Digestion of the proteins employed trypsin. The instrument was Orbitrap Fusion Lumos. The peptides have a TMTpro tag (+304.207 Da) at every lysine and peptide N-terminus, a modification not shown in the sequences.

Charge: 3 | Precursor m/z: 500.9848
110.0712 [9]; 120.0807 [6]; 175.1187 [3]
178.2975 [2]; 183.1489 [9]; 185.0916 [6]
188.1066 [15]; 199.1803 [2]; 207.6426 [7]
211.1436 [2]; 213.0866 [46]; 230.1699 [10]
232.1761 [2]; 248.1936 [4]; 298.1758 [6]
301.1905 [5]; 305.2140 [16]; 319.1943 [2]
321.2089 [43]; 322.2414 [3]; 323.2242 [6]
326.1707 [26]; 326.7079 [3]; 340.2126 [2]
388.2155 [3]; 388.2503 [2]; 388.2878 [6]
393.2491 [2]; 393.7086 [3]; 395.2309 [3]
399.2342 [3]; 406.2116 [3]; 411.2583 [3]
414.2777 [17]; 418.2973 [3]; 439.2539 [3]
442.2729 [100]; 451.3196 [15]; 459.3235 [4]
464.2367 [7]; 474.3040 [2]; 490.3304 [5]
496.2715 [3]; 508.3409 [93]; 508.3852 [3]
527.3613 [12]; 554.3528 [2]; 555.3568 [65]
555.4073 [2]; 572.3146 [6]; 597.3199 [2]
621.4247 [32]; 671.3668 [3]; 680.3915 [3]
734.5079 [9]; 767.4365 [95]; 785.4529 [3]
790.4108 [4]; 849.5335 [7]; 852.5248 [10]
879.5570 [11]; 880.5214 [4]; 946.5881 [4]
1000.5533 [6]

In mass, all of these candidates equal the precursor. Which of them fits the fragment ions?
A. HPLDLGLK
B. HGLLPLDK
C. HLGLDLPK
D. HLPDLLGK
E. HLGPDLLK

HLPDLLGK, choice D. Match counts for b and y ions: 8 for A, 3 for B, 4 for C, 11 for D and 4 for E.

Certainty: 0.99
Peak annotations: 110.0712 is imm. H, 183.1489 is int LP-28, 185.0916 is int PD-28, 211.1436 is int LP, 213.0866 is int PD, 305.2140 is cleaved tag, 326.1707 is int LPD, 326.7079 is b3^2, 414.2777 is a1, 439.2539 is int LPDL, 442.2729 is b1, 451.3196 is y1, 490.3304 is y2-18, 508.3409 is y2, 527.3613 is a2, 555.3568 is b2, 621.4247 is y3, 734.5079 is y4, 767.4365 is b4, 849.5335 is y5, 852.5248 is a5, 880.5214 is b5, 946.5881 is y6